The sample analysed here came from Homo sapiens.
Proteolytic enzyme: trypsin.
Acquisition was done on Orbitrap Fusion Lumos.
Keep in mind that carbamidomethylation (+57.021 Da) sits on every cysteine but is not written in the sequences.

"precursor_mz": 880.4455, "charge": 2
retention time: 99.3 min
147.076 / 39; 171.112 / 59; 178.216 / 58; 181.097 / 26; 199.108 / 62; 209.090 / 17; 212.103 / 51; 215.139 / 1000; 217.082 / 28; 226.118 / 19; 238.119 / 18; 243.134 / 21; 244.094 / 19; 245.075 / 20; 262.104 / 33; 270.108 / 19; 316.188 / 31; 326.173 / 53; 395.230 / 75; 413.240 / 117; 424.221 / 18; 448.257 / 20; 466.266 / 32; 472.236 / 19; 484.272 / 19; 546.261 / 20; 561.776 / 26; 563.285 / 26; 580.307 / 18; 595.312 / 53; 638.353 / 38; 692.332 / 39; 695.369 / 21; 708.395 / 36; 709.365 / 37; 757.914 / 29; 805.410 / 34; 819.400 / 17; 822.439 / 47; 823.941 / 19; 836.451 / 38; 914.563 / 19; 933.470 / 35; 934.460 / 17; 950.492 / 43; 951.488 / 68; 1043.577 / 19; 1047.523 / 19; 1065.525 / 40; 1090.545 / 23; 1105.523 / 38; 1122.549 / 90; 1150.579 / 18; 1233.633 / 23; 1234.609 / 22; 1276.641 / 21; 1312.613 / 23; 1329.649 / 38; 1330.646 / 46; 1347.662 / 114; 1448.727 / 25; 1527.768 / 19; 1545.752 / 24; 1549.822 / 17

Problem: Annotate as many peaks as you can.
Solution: 215.139: y2 +PV, 316.188: y3 +T, 413.240: y4 +P, 484.272: y5 +A, 638.353: y7 +PG, 695.369: y8 +G, 212.103: b2 +NP, 580.307: b6, 709.365: b7 +E, 822.439: b8 +L, 950.492: b9 +Q, 1065.525: b10 +D, 1122.549: b11 +G, 1276.641: b13 +PG, 1347.662: b14 +A, 1545.752: b16 +PT, 395.230: y4-H2O, 466.266: y5-H2O, 563.285: b6-NH3, 692.332: b7-NH3, 805.410: b8-NH3, 933.470: b9-NH3, 1047.523: b10-H2O, 1105.523: b11-NH3, 1329.649: b14-H2O, 1330.646: b14-NH3, 1527.768: b16-H2O, 171.112: int(PT-CO), 181.097: int(PT-H2O), 199.108: int(PT), 226.118: int(PGA), 243.134: int(LE), 244.094: int(QD), 270.108: int(DGP), 424.221: int(PGAPT), 595.312: int(PGPTLE)

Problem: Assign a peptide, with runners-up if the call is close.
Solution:
1) NPGPTLELQDGPGAPTPV - confident

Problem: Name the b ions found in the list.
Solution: b2, b6, b7, b8, b9, b10, b11, b13, b14 and b16.